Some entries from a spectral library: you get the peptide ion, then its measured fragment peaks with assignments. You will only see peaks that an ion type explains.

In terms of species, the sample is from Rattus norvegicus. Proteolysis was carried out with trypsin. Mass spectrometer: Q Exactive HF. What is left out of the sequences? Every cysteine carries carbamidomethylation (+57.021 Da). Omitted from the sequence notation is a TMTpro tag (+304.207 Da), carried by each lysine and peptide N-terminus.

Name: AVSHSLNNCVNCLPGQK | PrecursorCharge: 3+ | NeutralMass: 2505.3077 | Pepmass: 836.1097
> 110.071 4 = imm H;
> 275.081 3 = int NC;
> 283.140 2 = int PGQ;
> 305.214 2 = tag ion;
> 374.149 2 = int NCV;
> 376.252 4 = b1+;
> 451.320 12 = y1+;
> 475.320 6 = b2+;
> 562.352 9 = b3+;
> 579.378 5 = y2+;
> 636.400 12 = y3+;
> 671.416 5 = a4+;
> 681.401 3 = b4-H2O+;
> 699.411 13 = b4+;
> 716.425 4 = y4-NH3+;
> 733.453 100 = y4+;
> 758.448 3 = a5+;
> 768.433 8 = b5-H2O+;
> 786.443 18 = b5+;
> 846.536 9 = y5+;
> 871.531 3 = a6+;
> 881.517 6 = b6-H2O+;
> 899.527 9 = b6+;
> 985.575 2 = a7+;
> 995.558 2 = b7-H2O+;
> 1006.568 4 = y6+;
> 1013.570 14 = b7+;
> 1099.618 4 = a8+;
> 1110.587 4 = b8-NH3+;
> 1120.612 6 = y7+;
> 1127.612 22 = b8+;
> 1219.677 2 = y8+;
> 1259.647 17 = a9+;
> 1270.618 5 = b9-NH3+;
> 1287.644 28 = b9+;
> 1358.716 5 = a10+;
> 1369.688 3 = b10-NH3+;
> 1386.713 12 = b10+;
> 1483.730 9 = b11-NH3+;
> 1500.755 20 = b11+;
> 1632.790 8 = a12+;
> 1643.759 5 = b12-NH3+;
> 1660.785 10 = b12+;
> 1773.868 2 = b13+
$$$$
P(correct): 99%

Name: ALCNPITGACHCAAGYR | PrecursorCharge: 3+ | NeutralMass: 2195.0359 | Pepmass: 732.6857
> 110.071 18 = imm H;
> 175.119 9 = y1+;
> 275.081 5 = int CN;
> 298.097 3 = int CH;
> 305.215 14 = tag ion;
> 312.192 3 = int PIT;
> 348.257 4 = a1+;
> 376.252 18 = b1+;
> 395.204 3 = y3+;
> 466.241 4 = y4+;
> 489.336 26 = b2+;
> 537.278 9 = y5+;
> 621.372 3 = a3+;
> 649.366 31 = b3+;
> 697.308 17 = y6+;
> 735.414 9 = a4+;
> 763.409 100 = b4+;
> 834.366 20 = y7+;
> 860.461 5 = b5+;
> 973.548 4 = b6+;
> 994.398 18 = y8+;
> 1065.432 11 = y9+;
> 1122.456 43 = y10+;
> 1206.482 7 = y11-NH3+;
> 1223.504 91 = y11+
$$$$
P(correct): 99%

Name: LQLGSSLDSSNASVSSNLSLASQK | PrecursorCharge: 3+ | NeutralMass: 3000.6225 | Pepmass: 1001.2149
> 202.082 5 = int SN;
> 289.114 5 = int SSN;
> 305.214 6 = tag ion;
> 316.150 4 = int SLD;
> 402.198 7 = int SSNL;
> 418.298 17 = b1+;
> 451.320 44 = y1+;
> 546.357 28 = b2+;
> 562.351 7 = y2-NH3+;
> 579.378 25 = y2+;
> 659.441 33 = b3+;
> 666.411 83 = y3+;
> 716.463 25 = b4+;
> 719.438 4 = y4-H2O+;
> 737.448 75 = y4+;
> 785.483 5 = b5-H2O+;
> 803.494 29 = b5+;
> 850.531 32 = y5+;
> 872.516 19 = b6-H2O+;
> 890.526 27 = b6+;
> 919.553 4 = y6-H2O+;
> 937.563 60 = y6+;
> 985.599 19 = b7-H2O+;
> 1003.610 33 = b7+;
> 1050.647 13 = y7+;
> 1100.626 5 = b8-H2O+;
> 1118.638 50 = b8+;
> 1164.691 9 = y8+;
> 1187.658 7 = b9-H2O+;
> 1205.670 30 = b9+;
> 1251.723 10 = y9+;
> 1274.691 13 = b10-H2O+;
> 1292.701 15 = b10+;
> 1321.734 5 = y10-NH3+;
> 1338.755 25 = y10+;
> 1388.732 6 = b11-H2O+;
> 1406.745 17 = b11+;
> 1437.825 4 = y11+;
> 1459.768 14 = b12-H2O+;
> 1477.782 100 = b12+;
> 1524.856 5 = y12+;
> 1546.799 22 = b13-H2O+;
> 1564.813 16 = b13+;
> 1645.870 15 = b14-H2O+;
> 1663.883 9 = b14+;
> 1732.896 5 = b15-H2O+;
> 1750.916 5 = b15+;
> 2047.053 6 = b18-H2O+;
> 2065.073 17 = b18+
$$$$
P(correct): 99%